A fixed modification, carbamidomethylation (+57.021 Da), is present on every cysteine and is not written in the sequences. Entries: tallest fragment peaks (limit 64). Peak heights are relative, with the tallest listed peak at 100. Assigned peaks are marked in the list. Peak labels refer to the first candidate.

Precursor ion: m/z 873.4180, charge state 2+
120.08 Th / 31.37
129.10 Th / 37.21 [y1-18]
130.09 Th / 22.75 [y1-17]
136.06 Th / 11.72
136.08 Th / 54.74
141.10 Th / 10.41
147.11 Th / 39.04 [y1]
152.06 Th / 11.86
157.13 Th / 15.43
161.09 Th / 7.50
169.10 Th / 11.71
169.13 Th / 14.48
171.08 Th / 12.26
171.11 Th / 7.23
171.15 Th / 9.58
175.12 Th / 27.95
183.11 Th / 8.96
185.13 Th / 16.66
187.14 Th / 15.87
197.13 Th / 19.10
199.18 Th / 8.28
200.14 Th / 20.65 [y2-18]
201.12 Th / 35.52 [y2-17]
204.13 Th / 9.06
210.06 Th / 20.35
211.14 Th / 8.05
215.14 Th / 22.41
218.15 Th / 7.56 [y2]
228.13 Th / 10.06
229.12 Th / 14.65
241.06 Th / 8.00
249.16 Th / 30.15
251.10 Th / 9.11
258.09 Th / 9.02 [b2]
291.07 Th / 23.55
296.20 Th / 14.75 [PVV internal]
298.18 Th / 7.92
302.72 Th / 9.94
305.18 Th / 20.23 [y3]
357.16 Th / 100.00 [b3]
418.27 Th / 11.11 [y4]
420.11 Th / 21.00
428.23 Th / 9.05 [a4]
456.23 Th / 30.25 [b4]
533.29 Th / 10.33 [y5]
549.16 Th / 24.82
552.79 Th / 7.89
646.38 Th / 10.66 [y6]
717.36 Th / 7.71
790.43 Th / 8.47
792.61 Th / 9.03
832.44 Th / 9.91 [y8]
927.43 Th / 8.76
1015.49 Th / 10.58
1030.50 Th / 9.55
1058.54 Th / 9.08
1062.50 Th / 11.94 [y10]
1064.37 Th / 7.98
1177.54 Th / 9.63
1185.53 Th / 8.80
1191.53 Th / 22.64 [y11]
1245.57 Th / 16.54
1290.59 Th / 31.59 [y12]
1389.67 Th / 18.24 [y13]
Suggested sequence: CPVVVEDDADIDISAK
ID confidence: 99%
Mods: only the fixed ones
Elemental formula: C73H120N18O29S
Calculated mass: 1744.8189 Da
Bond coverage: 12 of 15
Protein: Aldehyde dehydrogenase (alh-4, A0A486WWU7)
Residues: 214-229
Taxon: Caenorhabditis elegans
Observed mass: 1744.821 Da
Stretches of unproven order: C1-P2, A9-D10

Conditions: Organisms in this study: Caenorhabditis elegans and Homo sapiens. The digest was prepared with trypsin. The spectra come from Q Exactive HF, and fragmentation was by HCD.